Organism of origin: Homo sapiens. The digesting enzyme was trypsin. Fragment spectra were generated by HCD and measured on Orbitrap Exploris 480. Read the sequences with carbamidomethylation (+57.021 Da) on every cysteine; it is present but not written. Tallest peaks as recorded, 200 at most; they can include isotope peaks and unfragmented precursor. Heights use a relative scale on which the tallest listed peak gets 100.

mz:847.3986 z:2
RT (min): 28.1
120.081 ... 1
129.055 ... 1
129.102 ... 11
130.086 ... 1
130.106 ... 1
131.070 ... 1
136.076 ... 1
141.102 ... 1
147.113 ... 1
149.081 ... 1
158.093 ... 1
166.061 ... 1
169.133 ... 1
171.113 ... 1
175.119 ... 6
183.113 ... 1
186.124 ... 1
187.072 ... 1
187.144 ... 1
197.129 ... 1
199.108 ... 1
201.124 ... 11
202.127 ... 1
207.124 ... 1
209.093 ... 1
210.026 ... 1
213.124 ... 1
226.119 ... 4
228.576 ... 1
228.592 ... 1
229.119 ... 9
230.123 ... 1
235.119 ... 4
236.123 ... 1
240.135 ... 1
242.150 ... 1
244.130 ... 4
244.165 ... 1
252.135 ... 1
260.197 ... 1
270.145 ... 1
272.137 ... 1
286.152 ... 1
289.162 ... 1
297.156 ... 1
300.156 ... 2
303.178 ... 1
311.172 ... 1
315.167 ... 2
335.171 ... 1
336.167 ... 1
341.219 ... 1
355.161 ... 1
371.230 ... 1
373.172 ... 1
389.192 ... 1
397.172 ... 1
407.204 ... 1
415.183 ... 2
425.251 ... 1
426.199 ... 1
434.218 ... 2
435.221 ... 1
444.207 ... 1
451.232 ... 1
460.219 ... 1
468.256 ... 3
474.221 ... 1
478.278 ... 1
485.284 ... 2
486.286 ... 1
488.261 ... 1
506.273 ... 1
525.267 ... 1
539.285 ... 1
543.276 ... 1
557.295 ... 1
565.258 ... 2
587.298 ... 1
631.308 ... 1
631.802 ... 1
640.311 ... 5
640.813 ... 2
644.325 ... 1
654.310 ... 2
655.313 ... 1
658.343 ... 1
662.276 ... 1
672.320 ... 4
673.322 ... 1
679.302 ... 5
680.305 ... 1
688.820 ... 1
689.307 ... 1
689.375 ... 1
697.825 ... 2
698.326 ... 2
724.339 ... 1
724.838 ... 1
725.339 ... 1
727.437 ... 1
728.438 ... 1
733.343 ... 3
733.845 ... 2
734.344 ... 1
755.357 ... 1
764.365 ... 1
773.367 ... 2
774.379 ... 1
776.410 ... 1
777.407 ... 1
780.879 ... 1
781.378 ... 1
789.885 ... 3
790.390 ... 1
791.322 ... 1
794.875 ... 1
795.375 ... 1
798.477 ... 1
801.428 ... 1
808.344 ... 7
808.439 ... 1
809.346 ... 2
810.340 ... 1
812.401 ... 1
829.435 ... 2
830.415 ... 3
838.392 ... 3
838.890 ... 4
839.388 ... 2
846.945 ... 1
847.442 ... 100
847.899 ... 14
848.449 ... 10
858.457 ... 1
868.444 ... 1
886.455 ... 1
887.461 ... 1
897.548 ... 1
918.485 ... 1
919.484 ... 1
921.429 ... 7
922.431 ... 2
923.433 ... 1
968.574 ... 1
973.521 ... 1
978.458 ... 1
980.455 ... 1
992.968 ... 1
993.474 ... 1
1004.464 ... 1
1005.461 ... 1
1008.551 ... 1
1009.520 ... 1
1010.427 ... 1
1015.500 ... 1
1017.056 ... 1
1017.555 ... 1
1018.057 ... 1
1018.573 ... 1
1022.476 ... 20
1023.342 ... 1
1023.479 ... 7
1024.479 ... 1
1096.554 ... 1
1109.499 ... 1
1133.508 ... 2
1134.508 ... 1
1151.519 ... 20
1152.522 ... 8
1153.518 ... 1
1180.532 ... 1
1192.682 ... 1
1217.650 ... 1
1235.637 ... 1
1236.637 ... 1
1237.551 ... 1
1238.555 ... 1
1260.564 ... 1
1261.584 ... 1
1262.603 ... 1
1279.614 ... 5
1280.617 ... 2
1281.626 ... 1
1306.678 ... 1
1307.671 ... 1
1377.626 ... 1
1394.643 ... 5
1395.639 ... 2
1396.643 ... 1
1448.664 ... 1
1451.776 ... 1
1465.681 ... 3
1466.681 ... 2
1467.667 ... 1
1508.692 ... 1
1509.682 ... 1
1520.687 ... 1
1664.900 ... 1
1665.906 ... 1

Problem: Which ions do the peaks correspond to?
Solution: 175.119 (y1) | 303.178 (y2) | 434.218 (y3) | 565.258 (y4) | 679.302 (y5) | 808.344 (y6) | 921.429 (y7) | 1022.476 (y8) | 1151.519 (y9) | 1279.614 (y10) | 640.311 (y10²⁺) | 1394.643 (y11) | 697.825 (y11²⁺) | 1465.681 (y12) | 733.343 (y12²⁺) | 789.885 (y13²⁺) | 229.119 (b2) | 300.156 (b3) | 415.183 (b4) | 543.276 (b5) | 672.320 (b6) | 773.367 (b7) | 886.455 (b8) | 1015.500 (b9) | 158.093 (y1-NH3) | 286.152 (y2-NH3) | 662.276 (y5-NH3) | 791.322 (y6-NH3) | 1004.464 (y8-H2O) | 1133.508 (y9-H2O) | 631.308 (y10-H2O²⁺) | 631.802 (y10-NH3²⁺) | 1377.626 (y11-NH3) | 688.820 (y11-H2O²⁺) | 689.307 (y11-NH3²⁺) | 1448.664 (y12-NH3) | 724.339 (y12-H2O²⁺) | 780.879 (y13-H2O²⁺) | 397.172 (b4-H2O) | 525.267 (b5-H2O) | 654.310 (b6-H2O) | 755.357 (b7-H2O) | 868.444 (b8-H2O) | 201.124 (a2) | 644.325 (a6) | 858.457 (a8) | 838.392 (prec-H2O²⁺) | 838.890 (prec-NH3²⁺) | 187.072 (int AD) | 244.130 (int DK) | 315.167 (int ADK) | 355.161 (int DKE-H2O) | 373.172 (int DKE) | 444.207 (int ADKE) | 474.221 (int DKET) | 202.127 (a2 13C) | 230.123 (b2 13C) | 435.221 (y3 13C) | 640.813 (y10²⁺ 13C) | 655.313 (b6-H2O 13C) | 673.322 (b6 13C) | 680.305 (y5 13C) | 698.326 (y11²⁺ 13C) | 724.838 (y12-H2O²⁺ 13C) | 725.339 (y12-H2O²⁺ 13C2) | 733.845 (y12²⁺ 13C) | 734.344 (y12²⁺ 13C2) | 781.378 (y13-H2O²⁺ 13C) | 790.390 (y13²⁺ 13C) | 809.346 (y6 13C) | 839.388 (prec-NH3²⁺ 13C) | 887.461 (b8 13C) | 922.431 (y7 13C) | 923.433 (y7 13C2) | 1023.479 (y8 13C) | 1024.479 (y8 13C2) | 1134.508 (y9-H2O 13C) | 1152.522 (y9 13C) | 1153.518 (y9 13C2) | 1280.617 (y10 13C) | 1281.626 (y10 13C2) | 1395.639 (y11 13C) | 1396.643 (y11 13C2) | 1466.681 (y12 13C)

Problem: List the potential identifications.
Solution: {"DLADKETLENMMQR": "99%"}

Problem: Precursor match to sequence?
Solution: Referenced to the computed m/z of 847.3978, the error is +0.9 ppm.

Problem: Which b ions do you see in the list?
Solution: b2, b3, b4, b5, b6, b7, b8 and b9.

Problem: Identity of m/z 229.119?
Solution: Assignment for m/z 229.119: b2, i.e. the first 2 residues (DL), charge 1+.

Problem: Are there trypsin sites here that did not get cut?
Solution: 1, C-terminal to K5.